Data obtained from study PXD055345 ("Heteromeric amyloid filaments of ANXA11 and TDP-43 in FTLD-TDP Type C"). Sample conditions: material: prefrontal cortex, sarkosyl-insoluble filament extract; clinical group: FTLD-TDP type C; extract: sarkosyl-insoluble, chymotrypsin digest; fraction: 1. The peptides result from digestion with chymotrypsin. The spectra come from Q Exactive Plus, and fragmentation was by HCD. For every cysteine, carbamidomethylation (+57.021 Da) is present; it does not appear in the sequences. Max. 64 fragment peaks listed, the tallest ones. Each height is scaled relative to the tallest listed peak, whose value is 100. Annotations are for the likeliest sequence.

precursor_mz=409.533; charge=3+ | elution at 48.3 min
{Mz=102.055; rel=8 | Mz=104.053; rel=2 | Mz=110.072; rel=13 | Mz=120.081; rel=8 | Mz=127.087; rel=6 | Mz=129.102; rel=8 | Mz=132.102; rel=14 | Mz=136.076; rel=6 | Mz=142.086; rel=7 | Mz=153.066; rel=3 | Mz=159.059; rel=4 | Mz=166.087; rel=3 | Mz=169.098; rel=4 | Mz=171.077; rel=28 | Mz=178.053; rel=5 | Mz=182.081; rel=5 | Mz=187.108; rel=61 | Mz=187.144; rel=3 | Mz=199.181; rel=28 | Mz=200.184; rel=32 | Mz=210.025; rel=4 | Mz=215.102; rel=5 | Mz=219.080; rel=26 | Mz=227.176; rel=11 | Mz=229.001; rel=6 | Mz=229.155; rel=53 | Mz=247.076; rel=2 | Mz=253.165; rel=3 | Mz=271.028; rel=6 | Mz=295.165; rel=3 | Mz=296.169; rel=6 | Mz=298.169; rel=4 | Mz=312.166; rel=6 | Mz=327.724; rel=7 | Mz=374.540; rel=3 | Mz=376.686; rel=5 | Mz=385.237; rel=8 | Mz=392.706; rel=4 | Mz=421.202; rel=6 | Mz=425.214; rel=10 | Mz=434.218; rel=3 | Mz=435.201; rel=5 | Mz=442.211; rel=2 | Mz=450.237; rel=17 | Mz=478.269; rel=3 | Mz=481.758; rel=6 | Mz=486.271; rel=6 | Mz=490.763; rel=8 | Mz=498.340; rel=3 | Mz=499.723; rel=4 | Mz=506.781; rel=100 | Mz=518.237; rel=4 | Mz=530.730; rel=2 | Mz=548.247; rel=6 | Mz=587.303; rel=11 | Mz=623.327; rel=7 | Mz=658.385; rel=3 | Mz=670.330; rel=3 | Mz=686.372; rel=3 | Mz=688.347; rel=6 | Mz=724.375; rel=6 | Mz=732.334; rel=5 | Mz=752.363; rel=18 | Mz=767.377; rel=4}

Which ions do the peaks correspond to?
132.102 y1 | 229.155 y2 | 434.218 y7(2+) | 490.763 y8(2+) | 247.076 b2 | 732.334 b6 | 435.201 b7(2+) | 499.723 b8(2+) | 548.247 b9(2+) | 425.214 y7-H2O(2+) | 481.758 y8-H2O(2+) | 219.080 a2 | 486.271 IRTD internal | 102.055 imm E | 104.053 imm M | 110.072 imm H

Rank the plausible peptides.
DMIRTDHEPL - 99%

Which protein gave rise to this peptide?
Cytoplasmic polyadenylation element-binding protein 3 (CPEB3, Q8NE35), residues 355 to 364.

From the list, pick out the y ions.
y1, y2, y7 and y8.

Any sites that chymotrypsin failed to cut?
Missed sites: 0.